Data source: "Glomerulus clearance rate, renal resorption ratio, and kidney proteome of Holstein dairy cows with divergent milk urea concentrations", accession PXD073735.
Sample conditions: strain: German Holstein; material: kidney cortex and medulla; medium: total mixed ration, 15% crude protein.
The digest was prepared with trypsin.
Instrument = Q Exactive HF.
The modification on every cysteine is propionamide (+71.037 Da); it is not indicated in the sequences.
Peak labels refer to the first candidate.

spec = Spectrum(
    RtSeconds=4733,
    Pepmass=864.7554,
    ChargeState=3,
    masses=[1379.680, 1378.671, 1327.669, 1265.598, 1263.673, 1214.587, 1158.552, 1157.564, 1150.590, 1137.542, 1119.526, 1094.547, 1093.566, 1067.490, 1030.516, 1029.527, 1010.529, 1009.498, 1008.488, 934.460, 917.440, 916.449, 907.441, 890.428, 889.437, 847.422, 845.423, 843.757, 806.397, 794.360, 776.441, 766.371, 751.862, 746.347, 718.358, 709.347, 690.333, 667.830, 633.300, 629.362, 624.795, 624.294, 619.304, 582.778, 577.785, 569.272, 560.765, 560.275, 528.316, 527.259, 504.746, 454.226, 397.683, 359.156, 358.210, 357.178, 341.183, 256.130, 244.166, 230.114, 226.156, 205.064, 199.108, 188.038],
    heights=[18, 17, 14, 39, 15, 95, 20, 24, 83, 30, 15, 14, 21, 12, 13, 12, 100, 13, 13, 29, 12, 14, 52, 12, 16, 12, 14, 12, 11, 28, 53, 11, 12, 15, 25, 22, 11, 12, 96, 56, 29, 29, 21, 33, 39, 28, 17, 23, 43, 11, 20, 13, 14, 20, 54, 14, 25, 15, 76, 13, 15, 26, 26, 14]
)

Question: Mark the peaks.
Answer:
244.166	y2
358.210	y3
528.316	y5
629.362	y6
776.441	y7
1010.529	y9
1157.564	y10
1214.587	y11
1327.669	y12
199.108	b2
256.130	b3
357.178	b4
794.360	b7
397.683	b7++
907.441	b8
454.226	b8++
1008.488	b9
504.746	b9++
1137.542	b10
569.272	b10++
1265.598	b11
633.300	b11++
1378.671	b12
718.358	b13++
226.156	y2-H2O
341.183	y3-NH3
1093.566	y10-CH4SO
1150.590	y11-CH4SO
1263.673	y12-CH4SO
889.437	b8-H2O
890.428	b8-NH3
1119.526	b10-H2O
560.275	b10-H2O++
560.765	b10-NH3++
624.294	b11-H2O++
624.795	b11-NH3++
709.347	b13-H2O++
205.064	internal GM[Oxidation]
359.156	internal TEQ
1009.498	b9 isotope
1379.680	b12 isotope

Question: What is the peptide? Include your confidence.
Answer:
1. TPGTWNHITEQIGM[Oxidation]FSFTGLNPK	high, 99%